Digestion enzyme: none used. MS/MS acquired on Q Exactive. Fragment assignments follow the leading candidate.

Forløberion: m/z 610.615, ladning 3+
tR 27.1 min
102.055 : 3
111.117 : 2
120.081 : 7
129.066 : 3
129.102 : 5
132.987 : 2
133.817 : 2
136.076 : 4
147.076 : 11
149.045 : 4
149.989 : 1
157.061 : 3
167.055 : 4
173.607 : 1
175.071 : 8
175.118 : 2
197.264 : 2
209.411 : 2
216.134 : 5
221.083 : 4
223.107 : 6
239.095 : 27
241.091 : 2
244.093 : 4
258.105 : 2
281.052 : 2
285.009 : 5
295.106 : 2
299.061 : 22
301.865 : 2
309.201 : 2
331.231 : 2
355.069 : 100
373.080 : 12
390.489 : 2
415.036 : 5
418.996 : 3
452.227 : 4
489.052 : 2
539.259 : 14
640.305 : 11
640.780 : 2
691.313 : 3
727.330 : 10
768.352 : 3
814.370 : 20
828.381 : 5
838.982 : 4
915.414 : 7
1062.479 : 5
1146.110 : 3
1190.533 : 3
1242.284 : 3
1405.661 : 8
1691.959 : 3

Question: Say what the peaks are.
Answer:
m/z 175.12: y1 +R
m/z 452.23: y3 +YN
m/z 539.26: y4 +S
m/z 727.33: y6 +ST
m/z 814.37: y7 +S
m/z 1062.48: y9 +FT
m/z 1405.66: y12 +SKQ
m/z 828.38: y14^2 +SY
m/z 175.07: b2 +SS
m/z 640.31: b6
m/z 768.35: b7 +Q
m/z 915.41: b8 +F
m/z 1190.53: b11 +TSS
m/z 157.06: b2-H2O
m/z 244.09: b3-H2O
m/z 147.08: a2
m/z 120.08: F immonium
m/z 136.08: Y immonium

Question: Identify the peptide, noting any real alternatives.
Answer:
- SSSYSKQFTSSTSYNR | high